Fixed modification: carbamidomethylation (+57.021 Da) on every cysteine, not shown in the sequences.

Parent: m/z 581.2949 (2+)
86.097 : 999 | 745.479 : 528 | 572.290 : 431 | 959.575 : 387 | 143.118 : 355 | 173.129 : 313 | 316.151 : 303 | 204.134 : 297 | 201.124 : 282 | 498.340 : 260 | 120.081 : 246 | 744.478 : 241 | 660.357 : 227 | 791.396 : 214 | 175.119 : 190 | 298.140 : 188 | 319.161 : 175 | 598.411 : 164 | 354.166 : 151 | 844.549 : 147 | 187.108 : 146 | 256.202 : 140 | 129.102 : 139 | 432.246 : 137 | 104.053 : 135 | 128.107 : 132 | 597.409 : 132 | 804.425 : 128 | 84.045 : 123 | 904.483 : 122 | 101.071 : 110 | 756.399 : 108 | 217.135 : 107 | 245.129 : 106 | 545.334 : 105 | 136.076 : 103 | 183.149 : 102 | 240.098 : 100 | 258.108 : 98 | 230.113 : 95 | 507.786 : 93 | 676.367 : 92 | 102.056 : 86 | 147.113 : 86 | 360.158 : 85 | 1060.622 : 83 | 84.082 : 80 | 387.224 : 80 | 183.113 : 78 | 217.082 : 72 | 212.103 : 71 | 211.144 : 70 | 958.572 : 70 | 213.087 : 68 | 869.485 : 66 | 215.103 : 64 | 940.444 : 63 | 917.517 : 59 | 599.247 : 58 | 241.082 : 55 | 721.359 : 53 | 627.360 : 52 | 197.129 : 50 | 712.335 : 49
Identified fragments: 84.045: imm E-H2O, 84.082: imm K-NH3, 86.097: imm L/I, 101.071: a1, 102.056: imm E, 104.053: imm M, 129.102: y1-H2O, 147.113: y1, 187.108: y2-NH3, 204.134: y2, 230.113: a2, 240.098: b2-H2O, 241.082: b2-NH3, 258.108: b2, 319.161: y3, 354.166: b3-NH3, 360.158: internal LMD, 432.246: y4, 545.334: y5, 572.290: p-H2O^2, 599.247: b5-H2O, 660.357: y6, 712.335: b6-H2O, 791.396: y7, 904.483: y8, 940.444: b8-H2O
Sequences that fit:
1. QELMDLLDGK (prob. 99%)
Modifications: none | Backbone bonds with an ion: 8 of 9 | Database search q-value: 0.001 | Residues whose order the peaks leave open: Q1-E2

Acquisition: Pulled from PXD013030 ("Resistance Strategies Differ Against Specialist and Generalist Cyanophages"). Conditions of this sample: organism: Synechococcus; treatment: cyanophage infection. Protease used: trypsin. The measurements used Q Exactive as the mass spectrometer and HCD for fragmentation.